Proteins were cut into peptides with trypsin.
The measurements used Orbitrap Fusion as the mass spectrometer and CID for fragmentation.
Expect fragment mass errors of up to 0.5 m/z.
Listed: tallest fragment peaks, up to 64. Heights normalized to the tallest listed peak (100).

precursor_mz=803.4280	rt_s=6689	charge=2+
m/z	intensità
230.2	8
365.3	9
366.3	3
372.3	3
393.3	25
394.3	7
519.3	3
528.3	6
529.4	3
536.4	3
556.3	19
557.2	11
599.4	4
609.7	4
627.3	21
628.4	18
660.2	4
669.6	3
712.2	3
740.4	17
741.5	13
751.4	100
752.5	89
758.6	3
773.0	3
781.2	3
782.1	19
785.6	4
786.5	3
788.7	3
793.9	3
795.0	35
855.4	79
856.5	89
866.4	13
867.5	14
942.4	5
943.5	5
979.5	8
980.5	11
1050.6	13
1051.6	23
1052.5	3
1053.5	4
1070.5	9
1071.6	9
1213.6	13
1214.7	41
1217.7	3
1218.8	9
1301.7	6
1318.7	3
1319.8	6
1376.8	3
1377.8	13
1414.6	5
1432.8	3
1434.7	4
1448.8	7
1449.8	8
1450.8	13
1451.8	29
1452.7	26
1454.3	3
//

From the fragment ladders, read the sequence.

The precursor, m/z 803.4280 with charge state 2+, has neutral mass 1604.841 Da.

We read the y series from the C-terminus, starting from water plus a proton (19.018):
y ion 536.4: +517.4 = a gap that fits C(+57.02) + K(+229.16) (order open)
y ion 751.4: +215.0 = a gap that fits N + T, or Q + S (order open)
y ion 866.4: +115.0 = D
y ion 979.5: +113.1 = L/I
y ion 1050.6: +71.1 = A
y ion 1213.6: +163.0 = Y
Delta (MH+ - last y): 392.2 = Y with the terminal +229.16

The b-ion series, read from the N-terminus, with a start of 1.007 (one proton):
b1 393.3: +392.3 = Y with the terminal +229.16
b2 556.3: +163.0 = Y
b3 627.3: +71.0 = A
b4 740.4: +113.1 = L/I
b5 855.4: +115.0 = D
b6 942.4: +87.0 = S
b7 1070.5: +128.1 = Q
b8 1217.7: +147.2 = F
b9 1318.7: +101.0 = T
Subtract the last b ion from the whole peptide (MH+, less water): 269.1 = a gap that fits L/I + R (order open)

Sequence with mass gaps: [TMT6plex]-YYALDSQFT{269.1}. L = Leu or Ile.

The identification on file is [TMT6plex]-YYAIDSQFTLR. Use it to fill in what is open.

- LR: calculated 269.185, observed 269.1
Calculated mass 1604.840 Da; observed 1604.841 Da.

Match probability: 99%
Identified fragments: a1 = 365.3, y3-NH3 = 372.3, b1 = 393.3, b1 isotope = 394.3, y4-NH3 = 519.3, a2 = 528.3, y4 = 536.4, b2 = 556.3, a3 = 599.4, b3 = 627.3, b4 = 740.4, y6 = 751.4, b5 = 855.4, y7 = 866.4, b6 = 942.4, y8 = 979.5, y9 = 1050.6, b7-NH3 = 1053.5, b7 = 1070.5, y10 = 1213.6, b8 = 1217.7, b9-NH3 = 1301.7, b9 = 1318.7, b10-NH3 = 1414.6